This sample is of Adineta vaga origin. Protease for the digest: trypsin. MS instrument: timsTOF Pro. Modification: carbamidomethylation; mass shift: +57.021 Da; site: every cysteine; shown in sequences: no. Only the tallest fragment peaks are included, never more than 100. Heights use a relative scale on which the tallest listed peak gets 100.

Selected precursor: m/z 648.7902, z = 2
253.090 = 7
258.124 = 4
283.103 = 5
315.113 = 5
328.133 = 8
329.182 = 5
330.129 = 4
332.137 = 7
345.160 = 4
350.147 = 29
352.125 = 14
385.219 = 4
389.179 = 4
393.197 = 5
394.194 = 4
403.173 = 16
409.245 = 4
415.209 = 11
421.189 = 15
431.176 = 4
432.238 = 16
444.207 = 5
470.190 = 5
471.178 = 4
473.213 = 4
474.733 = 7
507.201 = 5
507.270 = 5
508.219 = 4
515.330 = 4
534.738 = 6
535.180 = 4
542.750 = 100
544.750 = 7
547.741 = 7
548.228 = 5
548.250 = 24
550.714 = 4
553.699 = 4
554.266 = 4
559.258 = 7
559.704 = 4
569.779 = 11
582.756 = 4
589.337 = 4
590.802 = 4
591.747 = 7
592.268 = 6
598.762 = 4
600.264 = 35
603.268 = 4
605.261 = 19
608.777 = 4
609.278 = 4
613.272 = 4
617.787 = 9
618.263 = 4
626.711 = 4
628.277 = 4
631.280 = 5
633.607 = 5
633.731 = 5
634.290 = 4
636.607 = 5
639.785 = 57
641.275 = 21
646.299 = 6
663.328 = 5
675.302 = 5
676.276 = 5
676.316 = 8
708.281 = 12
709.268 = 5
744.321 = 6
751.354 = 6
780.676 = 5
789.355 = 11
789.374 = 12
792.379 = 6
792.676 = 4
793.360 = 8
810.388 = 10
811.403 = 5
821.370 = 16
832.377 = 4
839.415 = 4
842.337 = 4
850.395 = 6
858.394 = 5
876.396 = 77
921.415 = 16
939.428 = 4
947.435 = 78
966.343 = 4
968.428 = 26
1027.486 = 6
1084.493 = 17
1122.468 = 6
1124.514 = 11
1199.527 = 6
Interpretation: PDHASNNEWAR, probability 0.99
Molecular formula: C54H77N19O19
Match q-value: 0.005
Termini: one end was not made by the enzyme
Order taken from the database: N6-E8, W9-A10
Marked peaks:
258.124	internal WA
332.137	b3-H2O
350.147	b3
403.173	b4-H2O
415.209	y3-NH3
421.189	b4
432.238	y3
508.219	b5
542.750	y9++
591.747	y10-NH3++
600.264	y10++
639.785	precursor-H2O++
789.355	y6
858.394	y7-H2O
876.396	y7
947.435	y8
1084.493	y9
1122.468	b10
1199.527	y10